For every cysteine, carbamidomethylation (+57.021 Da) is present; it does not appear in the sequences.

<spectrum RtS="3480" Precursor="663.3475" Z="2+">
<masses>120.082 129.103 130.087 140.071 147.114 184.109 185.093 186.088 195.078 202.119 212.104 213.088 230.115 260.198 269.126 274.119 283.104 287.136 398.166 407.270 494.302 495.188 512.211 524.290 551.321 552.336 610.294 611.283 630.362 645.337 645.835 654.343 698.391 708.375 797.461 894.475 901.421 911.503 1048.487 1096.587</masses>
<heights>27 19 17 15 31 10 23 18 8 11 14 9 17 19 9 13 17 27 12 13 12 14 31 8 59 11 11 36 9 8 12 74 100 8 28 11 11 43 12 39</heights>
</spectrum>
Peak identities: imm(F) = 120.082, y1-H2O+ = 129.103, y1-NH3+ = 130.087, y1+ = 147.114, internal GQ = 186.088, a2+ = 202.119, b2-H2O+ = 212.104, b2-NH3+ = 213.088, b2+ = 230.115, y2+ = 260.198, b3-H2O+ = 269.126, b3+ = 287.136, b4-NH3+ = 398.166, y3+ = 407.270, y4+ = 494.302, b5-NH3+ = 512.211, y5+ = 551.321, b6-H2O+ = 610.294, b6-NH3+ = 611.283, prec-H2O++ = 654.343, y6+ = 698.391, y7+ = 797.461, y8-NH3+ = 894.475, b9-H2O+ = 901.421, y8+ = 911.503, b10-H2O+ = 1048.487, y10+ = 1096.587
Likeliest peptide: QTGQNVFGSFLK (0.99)
Molecular formula: C60H92N16O18
Calculated monoisotopic mass: 1324.6776 Da
Precursor error: +2.2 ppm
Matched intensity: 82%
Source protein: Regulator of G-protein signaling 1 (RGS1, Q08116)
Location: 93-104
Organism: Homo sapiens
Observed mass: 1324.680 Da

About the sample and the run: organism=Homo sapiens. Peptides were fragmented with HCD.